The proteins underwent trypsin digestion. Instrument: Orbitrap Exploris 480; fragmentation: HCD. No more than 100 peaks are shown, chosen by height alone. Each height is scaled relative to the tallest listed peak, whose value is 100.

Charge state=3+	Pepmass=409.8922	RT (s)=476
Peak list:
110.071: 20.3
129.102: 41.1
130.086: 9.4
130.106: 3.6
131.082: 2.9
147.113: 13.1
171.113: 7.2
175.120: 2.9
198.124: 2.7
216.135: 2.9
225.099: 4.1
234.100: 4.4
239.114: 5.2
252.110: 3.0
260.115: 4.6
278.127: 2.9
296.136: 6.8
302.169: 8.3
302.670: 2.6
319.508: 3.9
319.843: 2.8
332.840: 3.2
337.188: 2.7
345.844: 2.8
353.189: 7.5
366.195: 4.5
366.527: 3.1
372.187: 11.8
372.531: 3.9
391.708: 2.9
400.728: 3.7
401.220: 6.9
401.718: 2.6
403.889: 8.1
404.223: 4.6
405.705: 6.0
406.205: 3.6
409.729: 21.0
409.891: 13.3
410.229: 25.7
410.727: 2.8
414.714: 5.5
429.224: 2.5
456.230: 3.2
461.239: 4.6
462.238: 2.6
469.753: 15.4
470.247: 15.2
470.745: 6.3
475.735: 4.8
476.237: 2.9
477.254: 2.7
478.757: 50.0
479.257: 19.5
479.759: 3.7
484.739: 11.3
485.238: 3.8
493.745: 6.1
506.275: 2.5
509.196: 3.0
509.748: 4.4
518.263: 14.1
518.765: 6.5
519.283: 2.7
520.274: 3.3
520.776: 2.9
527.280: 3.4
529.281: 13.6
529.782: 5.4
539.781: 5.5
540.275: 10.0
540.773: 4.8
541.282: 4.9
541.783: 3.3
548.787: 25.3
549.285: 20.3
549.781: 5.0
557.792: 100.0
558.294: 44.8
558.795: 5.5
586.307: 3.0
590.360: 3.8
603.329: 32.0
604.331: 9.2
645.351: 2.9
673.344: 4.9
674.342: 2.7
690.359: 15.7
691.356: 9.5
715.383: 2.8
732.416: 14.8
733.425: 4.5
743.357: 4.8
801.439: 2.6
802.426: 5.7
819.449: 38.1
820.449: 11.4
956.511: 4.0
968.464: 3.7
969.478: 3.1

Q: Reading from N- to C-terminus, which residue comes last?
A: It is lysine (K).

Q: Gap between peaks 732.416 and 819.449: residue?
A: Here the gap is 87.033, a match for serine (S) with its residue mass of 87.032.

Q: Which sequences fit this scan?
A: IGTHSGRFPQK [0.99]

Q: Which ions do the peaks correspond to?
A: 110.071 Imm-H, 129.102 y1-H2O, 130.086 y1-NH3, 130.106 y1-H2O isotope, 147.113 y1, 171.113 b2, 225.099 int HS, 239.114 int TH, 278.127 int GTH-H2O, 296.136 int GTH, 319.508 y8+++, 319.843 y8+++ isotope, 353.189 y9+++, 401.220 y7-H2O++, 401.718 y7-H2O++ isotope, 403.889 p-H2O+++, 404.223 p-H2O+++ isotope, 409.891 p+++, 469.753 y8-H2O++, 470.247 y8-NH3++, 470.745 y8-NH3++ isotope, 477.254 b9++, 478.757 y8++, 479.257 y8++ isotope, 479.759 y8++ 2nd isotope, 520.274 y9-H2O++, 520.776 y9-H2O++ isotope, 529.281 y9++, 529.782 y9++ isotope, 548.787 y10-H2O++, 549.285 y10-H2O++ isotope, 557.792 y10++, 558.294 y10++ isotope, 558.795 y10++ 2nd isotope, 715.383 y6-NH3, 732.416 y6, 733.425 y6 isotope, 801.439 y7-H2O, 802.426 y7-NH3, 819.449 y7, 820.449 y7 isotope, 956.511 y8